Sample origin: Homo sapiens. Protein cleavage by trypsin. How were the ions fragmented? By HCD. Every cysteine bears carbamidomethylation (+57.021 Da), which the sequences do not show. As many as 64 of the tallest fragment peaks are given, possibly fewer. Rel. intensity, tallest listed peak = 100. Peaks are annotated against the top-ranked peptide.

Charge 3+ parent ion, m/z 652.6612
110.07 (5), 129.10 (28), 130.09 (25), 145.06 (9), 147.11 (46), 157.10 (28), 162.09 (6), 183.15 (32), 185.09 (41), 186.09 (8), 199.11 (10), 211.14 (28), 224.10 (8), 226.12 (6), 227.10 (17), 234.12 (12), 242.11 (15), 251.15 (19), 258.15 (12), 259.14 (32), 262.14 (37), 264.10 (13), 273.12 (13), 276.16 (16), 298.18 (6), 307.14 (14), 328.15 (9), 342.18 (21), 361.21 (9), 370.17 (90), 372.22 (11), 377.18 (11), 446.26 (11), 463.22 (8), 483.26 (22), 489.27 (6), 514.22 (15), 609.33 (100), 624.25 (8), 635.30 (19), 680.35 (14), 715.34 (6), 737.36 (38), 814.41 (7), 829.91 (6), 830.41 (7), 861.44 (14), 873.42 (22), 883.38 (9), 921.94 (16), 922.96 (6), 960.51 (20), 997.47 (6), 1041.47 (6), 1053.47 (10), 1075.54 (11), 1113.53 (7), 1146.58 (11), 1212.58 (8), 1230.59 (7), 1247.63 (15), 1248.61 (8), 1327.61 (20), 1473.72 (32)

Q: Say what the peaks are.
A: y1-H2O at 129.10, y1-NH3 at 130.09, y1 at 147.11, a2 at 183.15, b2 at 211.14, PSG-H2O internal at 224.10, PSG internal at 242.11, y2 at 262.14, SGQ internal at 273.12, b3 at 298.18, PET internal at 328.15, y3 at 361.21, PSGQ internal at 370.17, b5 at 483.26, y4 at 489.27, PETAD internal at 514.22, y13++ at 737.36, y15++ at 829.91, y15++ 13C at 830.41, y7 at 861.44, y16++ at 873.42, y17++ at 921.94, y8 at 960.51, y9 at 1075.54, y10 at 1146.58, y11-NH3 at 1230.59, y11 at 1247.63, y13 at 1473.72

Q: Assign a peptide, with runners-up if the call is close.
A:
* IPSGQPETADVSREQVDK - very high, 99%

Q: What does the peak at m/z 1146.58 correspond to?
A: That's y10 at m/z 1146.58, in other words the last 10 residues (ADVSREQVDK), charge 1+.

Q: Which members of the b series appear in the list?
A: b2, b3 and b5.

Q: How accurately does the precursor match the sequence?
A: Calc. m/z 652.6605, error +1.1 ppm.

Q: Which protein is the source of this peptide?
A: Exopolyphosphatase PRUNE1 (PRUNE1, Q86TP1), residues 368 to 385.